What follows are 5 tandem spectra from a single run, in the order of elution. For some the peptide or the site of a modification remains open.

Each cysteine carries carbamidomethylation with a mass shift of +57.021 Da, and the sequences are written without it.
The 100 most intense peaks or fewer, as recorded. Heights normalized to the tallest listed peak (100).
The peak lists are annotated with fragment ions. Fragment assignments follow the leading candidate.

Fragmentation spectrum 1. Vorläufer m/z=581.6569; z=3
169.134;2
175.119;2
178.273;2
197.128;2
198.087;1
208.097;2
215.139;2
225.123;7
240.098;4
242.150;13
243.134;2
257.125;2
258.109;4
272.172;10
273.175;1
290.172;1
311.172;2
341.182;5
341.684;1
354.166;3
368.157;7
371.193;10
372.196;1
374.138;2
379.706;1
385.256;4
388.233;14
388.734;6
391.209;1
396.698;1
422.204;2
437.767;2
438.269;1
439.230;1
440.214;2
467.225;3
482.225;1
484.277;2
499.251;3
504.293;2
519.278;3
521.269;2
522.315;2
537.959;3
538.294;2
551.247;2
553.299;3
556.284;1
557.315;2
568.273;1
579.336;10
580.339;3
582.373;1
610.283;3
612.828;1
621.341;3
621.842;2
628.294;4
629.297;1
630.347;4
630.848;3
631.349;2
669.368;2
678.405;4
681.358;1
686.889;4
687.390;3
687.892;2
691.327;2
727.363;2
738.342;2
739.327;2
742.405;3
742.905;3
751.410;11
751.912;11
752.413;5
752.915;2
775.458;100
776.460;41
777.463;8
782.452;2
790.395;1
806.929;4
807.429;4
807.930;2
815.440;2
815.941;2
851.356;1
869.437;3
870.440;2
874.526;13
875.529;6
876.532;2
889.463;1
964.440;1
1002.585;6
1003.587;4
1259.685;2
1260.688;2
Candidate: no reliable match

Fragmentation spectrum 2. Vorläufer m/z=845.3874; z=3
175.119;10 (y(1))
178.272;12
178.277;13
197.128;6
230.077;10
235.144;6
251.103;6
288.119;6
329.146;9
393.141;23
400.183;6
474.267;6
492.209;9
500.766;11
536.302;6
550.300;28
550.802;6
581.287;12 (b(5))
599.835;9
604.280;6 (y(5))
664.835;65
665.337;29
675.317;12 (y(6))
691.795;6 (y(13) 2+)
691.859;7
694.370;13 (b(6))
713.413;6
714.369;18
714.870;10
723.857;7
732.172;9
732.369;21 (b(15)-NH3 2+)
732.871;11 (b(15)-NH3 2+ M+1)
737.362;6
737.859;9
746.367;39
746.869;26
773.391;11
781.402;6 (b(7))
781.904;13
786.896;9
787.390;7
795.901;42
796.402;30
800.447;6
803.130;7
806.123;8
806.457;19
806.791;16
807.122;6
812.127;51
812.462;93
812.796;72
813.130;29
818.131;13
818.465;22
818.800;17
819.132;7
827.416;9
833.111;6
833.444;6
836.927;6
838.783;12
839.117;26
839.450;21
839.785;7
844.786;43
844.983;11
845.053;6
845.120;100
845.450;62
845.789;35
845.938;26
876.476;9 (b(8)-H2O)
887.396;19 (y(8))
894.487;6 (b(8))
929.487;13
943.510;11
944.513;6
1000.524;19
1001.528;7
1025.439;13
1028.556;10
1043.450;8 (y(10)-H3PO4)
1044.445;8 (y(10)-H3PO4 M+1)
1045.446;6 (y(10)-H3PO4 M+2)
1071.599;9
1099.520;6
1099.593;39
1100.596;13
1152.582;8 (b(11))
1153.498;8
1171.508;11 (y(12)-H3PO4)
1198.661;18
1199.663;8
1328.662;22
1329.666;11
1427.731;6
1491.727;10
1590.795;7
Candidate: LACHVISIGSNIGASS(ph)PDANSNNR
Match confidence: likely
Other candidates: LACHVISIGSNIGAS(ph)SPDANSNNR [unlikely]
The fragments leave the site open.
Protein match: DNA replication licensing factor MCM6 (MCM6, P53091)

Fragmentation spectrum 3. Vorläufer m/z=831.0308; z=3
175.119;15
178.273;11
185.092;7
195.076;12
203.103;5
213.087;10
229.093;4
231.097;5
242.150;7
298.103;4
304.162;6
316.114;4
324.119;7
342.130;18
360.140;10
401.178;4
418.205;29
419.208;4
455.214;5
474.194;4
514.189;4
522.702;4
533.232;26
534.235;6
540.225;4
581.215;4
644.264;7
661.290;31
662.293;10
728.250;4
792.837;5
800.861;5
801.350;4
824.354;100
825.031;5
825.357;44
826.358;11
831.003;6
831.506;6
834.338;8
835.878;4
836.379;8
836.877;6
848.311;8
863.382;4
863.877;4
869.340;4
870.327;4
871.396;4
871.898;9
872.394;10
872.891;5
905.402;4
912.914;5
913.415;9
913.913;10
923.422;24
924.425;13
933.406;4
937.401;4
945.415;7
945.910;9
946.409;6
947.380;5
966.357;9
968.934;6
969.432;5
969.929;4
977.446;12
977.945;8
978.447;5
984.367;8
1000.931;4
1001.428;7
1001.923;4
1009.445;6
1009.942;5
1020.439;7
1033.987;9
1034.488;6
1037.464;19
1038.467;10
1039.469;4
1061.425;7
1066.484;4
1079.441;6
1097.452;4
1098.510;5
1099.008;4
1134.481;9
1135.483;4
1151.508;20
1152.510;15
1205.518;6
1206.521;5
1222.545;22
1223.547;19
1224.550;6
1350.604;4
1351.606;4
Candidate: unassigned

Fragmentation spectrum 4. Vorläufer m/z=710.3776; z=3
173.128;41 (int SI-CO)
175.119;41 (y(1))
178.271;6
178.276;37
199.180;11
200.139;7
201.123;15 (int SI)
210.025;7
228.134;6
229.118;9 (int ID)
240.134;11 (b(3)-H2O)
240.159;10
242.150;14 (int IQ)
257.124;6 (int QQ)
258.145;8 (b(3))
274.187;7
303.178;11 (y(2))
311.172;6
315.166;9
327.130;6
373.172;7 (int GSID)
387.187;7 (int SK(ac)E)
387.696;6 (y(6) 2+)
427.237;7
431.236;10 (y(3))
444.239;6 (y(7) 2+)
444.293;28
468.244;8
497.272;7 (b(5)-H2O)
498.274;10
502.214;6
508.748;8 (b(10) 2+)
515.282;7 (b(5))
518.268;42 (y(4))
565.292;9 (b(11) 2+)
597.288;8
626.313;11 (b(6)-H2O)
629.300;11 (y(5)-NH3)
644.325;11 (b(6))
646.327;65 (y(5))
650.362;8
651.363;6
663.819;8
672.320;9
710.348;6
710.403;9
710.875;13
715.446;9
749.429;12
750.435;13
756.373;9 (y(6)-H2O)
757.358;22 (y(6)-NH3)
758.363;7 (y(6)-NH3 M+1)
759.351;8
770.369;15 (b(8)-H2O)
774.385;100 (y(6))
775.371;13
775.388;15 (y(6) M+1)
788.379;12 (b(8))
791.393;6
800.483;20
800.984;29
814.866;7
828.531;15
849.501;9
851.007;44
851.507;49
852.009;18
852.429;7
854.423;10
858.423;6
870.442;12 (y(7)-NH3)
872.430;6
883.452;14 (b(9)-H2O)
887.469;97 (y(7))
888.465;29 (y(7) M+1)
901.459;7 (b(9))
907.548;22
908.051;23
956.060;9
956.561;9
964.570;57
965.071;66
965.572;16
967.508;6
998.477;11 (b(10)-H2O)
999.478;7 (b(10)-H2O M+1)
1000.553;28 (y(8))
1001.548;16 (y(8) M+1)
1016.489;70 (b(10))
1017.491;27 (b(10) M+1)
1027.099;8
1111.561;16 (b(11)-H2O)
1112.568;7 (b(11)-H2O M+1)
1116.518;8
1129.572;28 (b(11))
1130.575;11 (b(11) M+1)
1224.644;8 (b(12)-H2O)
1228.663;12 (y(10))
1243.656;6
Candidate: ASVSK(ac)EGSIDIIIQQSQQR
Match confidence: probable
Mods: acetylation on K5; Protein match: Mitochondrial morphogenesis protein SLD7 (SLD7, Q08457); Order taken from the database: A1-V3, S4-K5, G7-S8

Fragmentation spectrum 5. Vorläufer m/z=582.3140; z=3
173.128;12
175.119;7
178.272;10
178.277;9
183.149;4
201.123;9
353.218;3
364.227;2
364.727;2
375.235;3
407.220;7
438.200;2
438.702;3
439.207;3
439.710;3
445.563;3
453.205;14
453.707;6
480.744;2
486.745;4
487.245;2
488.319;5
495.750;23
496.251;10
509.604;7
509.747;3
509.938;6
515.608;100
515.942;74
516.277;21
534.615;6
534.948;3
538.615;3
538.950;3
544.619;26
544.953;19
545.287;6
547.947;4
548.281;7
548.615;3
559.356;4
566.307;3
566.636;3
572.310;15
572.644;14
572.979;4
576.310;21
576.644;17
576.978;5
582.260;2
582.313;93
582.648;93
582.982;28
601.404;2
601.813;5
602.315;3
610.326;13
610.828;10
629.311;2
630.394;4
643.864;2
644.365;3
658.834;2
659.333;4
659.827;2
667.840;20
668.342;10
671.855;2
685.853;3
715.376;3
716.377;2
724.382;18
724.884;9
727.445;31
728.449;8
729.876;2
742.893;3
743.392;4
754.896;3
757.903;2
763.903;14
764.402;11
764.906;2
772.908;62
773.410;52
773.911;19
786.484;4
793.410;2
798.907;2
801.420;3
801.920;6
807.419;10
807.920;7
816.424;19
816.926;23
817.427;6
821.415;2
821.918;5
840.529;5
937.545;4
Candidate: no reliable match

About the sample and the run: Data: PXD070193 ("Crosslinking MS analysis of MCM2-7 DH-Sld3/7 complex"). Sample organism: Saccharomyces cerevisiae. Crosslinking mass spectrometry was used to check the 3D organisation of the phosphorylated MCM2-7 double hexamer bound to Sld3-Sld7, especially the flexible Sld3/7 regions, in support of cryo-EM models. A single BS3-crosslinked preparation was digested and fractionated by size exclusion chromatography, and each fraction was analysed by LC-MS/MS, with some fractions injected twice. Sample conditions: run type: fraction series; material: purified MCM2-7 double hexamer-Sld3/Sld7 protein complex; treatment: BS3 crosslinking; dose: 5 mM BS3; extract: tryptic peptides, size exclusion enriched crosslinked peptides; fraction: SEC fraction 9. Proteolysis: trypsin. What were the spectra measured on? Orbitrap Fusion Lumos.